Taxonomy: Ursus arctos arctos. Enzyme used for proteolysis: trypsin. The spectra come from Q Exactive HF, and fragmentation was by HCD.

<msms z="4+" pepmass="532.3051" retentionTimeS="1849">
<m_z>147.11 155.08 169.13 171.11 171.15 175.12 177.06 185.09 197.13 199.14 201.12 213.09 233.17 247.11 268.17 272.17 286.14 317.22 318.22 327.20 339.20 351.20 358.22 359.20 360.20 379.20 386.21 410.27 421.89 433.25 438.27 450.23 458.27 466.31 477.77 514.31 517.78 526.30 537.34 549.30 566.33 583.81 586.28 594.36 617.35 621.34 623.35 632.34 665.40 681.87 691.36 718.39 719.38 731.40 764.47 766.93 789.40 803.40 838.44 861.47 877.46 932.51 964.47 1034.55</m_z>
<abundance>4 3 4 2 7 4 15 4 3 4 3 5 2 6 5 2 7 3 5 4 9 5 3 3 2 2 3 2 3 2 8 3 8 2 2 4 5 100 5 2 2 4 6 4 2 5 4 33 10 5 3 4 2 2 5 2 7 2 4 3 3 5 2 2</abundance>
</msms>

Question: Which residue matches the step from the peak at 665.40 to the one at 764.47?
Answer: Peak-to-peak difference 99.07; matches valine (V), residue mass 99.07.

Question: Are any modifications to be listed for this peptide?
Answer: Yes, report carbamidomethylation on C17.

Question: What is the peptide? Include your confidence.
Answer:
1. VVQPGIAVVPDPVLRPC(cam)PGR: secure

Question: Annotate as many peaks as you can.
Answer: {"internal PG": 155.08, "internal VP-CO": 169.13, "internal GI": 171.11, "a2": 171.15, "y1": 175.12, "internal PD-CO": 185.09, "internal VP": 197.13, "b2": 199.14, "internal PD": 213.09, "internal PGI": 268.17, "b3": 327.20, "internal PGIA": 339.20, "y9^3+": 351.20, "y11^3+": 421.89, "internal PGIAV": 438.27, "internal PVLR": 466.31, "y8^2+": 477.77, "y9-NH3^2+": 517.78, "y9^2+": 526.30, "internal PGIAVV": 537.34, "y10^2+": 583.81, "y5": 586.28, "b6": 594.36, "y11^2+": 632.34, "b7": 665.40, "y12^2+": 681.87, "y13^2+": 731.40, "b8": 764.47, "y14^2+": 766.93, "y7-NH3": 838.44, "y9-NH3": 1034.55}

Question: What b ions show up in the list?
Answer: b2, b3, b6, b7 and b8.

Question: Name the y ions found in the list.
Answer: y1, y5, y8, y9, y10, y11, y12, y13 and y14.

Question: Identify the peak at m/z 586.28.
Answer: m/z 586.28 is assigned as y5, that is, the last 5 residues (PCPGR), charge 1+.

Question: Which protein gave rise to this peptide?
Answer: Alpha-2-HS-glycoprotein (AHSG, A0A452RLE3, Ursus americanus), residues 266 to 285 (other genes whose proteins hold it: 1).